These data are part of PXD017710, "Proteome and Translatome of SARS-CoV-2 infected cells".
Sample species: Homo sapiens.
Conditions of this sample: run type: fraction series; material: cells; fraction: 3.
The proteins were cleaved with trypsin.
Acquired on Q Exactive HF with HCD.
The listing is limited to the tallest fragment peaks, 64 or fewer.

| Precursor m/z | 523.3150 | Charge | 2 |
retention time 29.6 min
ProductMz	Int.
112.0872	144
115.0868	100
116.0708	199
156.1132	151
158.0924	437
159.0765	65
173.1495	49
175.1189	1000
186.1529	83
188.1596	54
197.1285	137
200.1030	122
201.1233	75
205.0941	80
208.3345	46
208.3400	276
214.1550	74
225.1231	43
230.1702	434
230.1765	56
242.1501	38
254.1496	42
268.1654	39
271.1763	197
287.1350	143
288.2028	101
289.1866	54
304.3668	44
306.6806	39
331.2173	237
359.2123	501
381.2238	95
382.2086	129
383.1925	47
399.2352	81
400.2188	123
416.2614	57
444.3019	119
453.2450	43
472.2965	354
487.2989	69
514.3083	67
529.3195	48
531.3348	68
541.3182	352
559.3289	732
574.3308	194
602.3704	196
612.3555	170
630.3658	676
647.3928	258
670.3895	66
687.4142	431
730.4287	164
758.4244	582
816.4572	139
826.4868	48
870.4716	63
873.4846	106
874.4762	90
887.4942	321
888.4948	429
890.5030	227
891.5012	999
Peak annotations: 112.0872 -> imm. R-17 | 158.0924 -> y1-17 | 159.0765 -> internal SA | 175.1189 -> y1 | 200.1030 -> internal AQ | 201.1233 -> internal IS | 214.1550 -> internal QI-28 | 230.1702 -> whole tag | 242.1501 -> internal QI | 271.1763 -> y2-17 | 287.1350 -> internal SAQ | 288.2028 -> y2 | 331.2173 -> a1 | 359.2123 -> b1 | 399.2352 -> y3-17 | 400.2188 -> internal ISAQ | 416.2614 -> y3 | 444.3019 -> a2 | 472.2965 -> b2 | 487.2989 -> y4 | 514.3083 -> p-18(2+) | 531.3348 -> a3 | 541.3182 -> b3-18 | 559.3289 -> b3 | 574.3308 -> y5 | 602.3704 -> a4 | 612.3555 -> b4-18 | 630.3658 -> b4 | 670.3895 -> y6-17 | 687.4142 -> y6 | 730.4287 -> a5 | 758.4244 -> b5
Match: [+229.1629]-EISAQIR
P(correct): 95%
PTMs: a TMT 6/10/11-plex tag on the N-terminus
Theoretical neutral mass: 1044.6130 Da
Share of listed intensity explained: 64%
Bonds covered: 6 of 6
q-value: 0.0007